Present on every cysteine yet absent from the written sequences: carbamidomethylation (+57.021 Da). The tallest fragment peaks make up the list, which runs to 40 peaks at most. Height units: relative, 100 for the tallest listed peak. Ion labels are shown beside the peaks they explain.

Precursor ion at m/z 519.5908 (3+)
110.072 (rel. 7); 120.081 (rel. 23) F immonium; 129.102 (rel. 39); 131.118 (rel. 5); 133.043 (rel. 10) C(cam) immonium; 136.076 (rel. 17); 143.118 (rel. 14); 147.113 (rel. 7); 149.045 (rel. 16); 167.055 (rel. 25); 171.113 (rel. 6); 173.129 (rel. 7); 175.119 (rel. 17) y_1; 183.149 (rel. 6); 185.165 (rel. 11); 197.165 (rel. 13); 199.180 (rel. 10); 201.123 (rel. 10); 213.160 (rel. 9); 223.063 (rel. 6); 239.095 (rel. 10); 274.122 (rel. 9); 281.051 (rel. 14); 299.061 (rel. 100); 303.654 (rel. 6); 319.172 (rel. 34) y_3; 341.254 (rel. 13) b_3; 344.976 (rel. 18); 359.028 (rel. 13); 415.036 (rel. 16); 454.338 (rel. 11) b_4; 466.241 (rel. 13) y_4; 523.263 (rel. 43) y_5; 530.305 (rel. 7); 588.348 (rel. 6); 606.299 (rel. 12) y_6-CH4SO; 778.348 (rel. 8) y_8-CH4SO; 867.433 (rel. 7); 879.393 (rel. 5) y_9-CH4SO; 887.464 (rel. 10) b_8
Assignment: KVILCTGDM(ox)GFGSR - 99%
Mods: oxidation on M9
Molecular formula: C65H109N19O21S2
Matched intensity: 33%
Bond coverage: 7 of 13
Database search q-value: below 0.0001
Protein: Serine--tRNA ligase (serS, B6ENN5)
Precursor neutral mass: 1555.751 Da
Residues whose order the peaks leave open: K1-I3, C5-D8, G12-S13

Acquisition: Sample species: Aliivibrio salmonicida LFI1238. Recorded for this sample: strain: LFI1238; medium: minimal medium with 1% beta-chitin as sole carbon source; time: mid-exponential phase. For digestion, trypsin was used. Acquired on Q Exactive with HCD.